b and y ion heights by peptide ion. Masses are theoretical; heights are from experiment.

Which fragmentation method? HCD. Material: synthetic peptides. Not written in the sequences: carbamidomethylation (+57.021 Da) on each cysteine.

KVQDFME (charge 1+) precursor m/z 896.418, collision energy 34
749.365;31 "b6"
669.255;21 "y5"
618.325;48 "b5"
471.256;100 "b4"
426.169;12 "y3"
356.229;82 "b3"
279.101;41 "y2"
228.171;24 "b2"
148.060;9 "y1"

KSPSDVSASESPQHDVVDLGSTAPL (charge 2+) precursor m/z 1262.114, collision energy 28
1535.770;1 "y15"
1448.738;2 "y14"
1437.661;2 "b14"
1300.602;2 "b13"
1223.627;1 "y12"
1198.067;2 "y24++"
1196.567;3 "b24++"
1154.551;6 "y23++"
1148.040;100 "b23++"
1112.522;15 "b22++"
1075.490;8 "b11"
1062.508;5 "y21++"
1061.998;10 "b21++"
1018.482;12 "b20++"
989.971;16 "b19++"
988.458;6 "b10"
933.429;13 "b18++"
876.426;2 "y17++"
875.916;6 "b17++"
872.472;1 "y9"
859.416;2 "b9"
826.382;6 "b16++"
776.847;4 "b15++"
773.404;2 "y8"
772.384;5 "b8"
719.334;1 "b14++"
701.346;2 "b7"
658.377;6 "y7"
614.314;5 "b6"
515.246;10 "b5"
400.219;1 "b4"
300.192;4 "y3"
229.155;27 "y2"
216.134;1 "b2"

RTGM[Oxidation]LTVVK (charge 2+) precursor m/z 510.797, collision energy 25
874.482;86 "b8"
775.413;100 "b7"
676.345;12 "b6"
338.676;10 "b6++"
246.181;50 "y2"
147.113;80 "y1"

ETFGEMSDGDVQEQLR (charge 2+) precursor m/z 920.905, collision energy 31
1610.712;2 "y14"
1463.643;20 "y13"
1406.622;9 "y12"
1277.579;65 "y11"
1146.539;100 "y10"
1059.506;50 "y9"
944.480;63 "y8"
887.458;13 "y7"
805.859;2 "y14++"
772.431;37 "y6"
695.271;2 "b6"
673.363;32 "y5"
639.293;2 "y11++"
564.230;9 "b5"
545.304;20 "y4"
435.187;9 "b4"
416.262;20 "y3"
378.166;2 "b3"
288.203;12 "y2"
231.098;11 "b2"
175.119;11 "y1"

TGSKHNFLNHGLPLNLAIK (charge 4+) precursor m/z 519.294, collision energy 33
938.603;12 "y9"
872.468;11 "b16++"
850.983;9 "y15++"
815.926;24 "b15++"
768.498;94 "y7"
758.905;18 "b14++"
671.445;15 "y6"
658.374;18 "y18+++"
653.836;64 "b12++"
625.305;11 "b6"
597.294;100 "b11++"
568.783;15 "b10++"
558.361;30 "y5"
511.262;10 "b5"
500.254;22 "b9++"
444.318;17 "y4"
436.227;21 "b12+++"
398.532;75 "b11+++"
384.753;66 "y7++"
379.525;40 "b10+++"
331.234;17 "y3"
313.156;14 "b6++"
260.197;24 "y2"
159.076;15 "b2"
147.113;61 "y1"

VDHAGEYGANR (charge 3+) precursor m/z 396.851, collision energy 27
829.348;3 "b8"
766.348;3 "y7"
609.263;34 "b6"
580.284;19 "y5"
480.220;7 "b5"
423.199;5 "b4"
417.220;100 "y4"
360.199;26 "y3"
352.162;7 "b3"
305.135;4 "b6++"
290.646;4 "y5++"
289.162;21 "y2"
215.103;3 "b2"
180.603;3 "y3++"
175.119;11 "y1"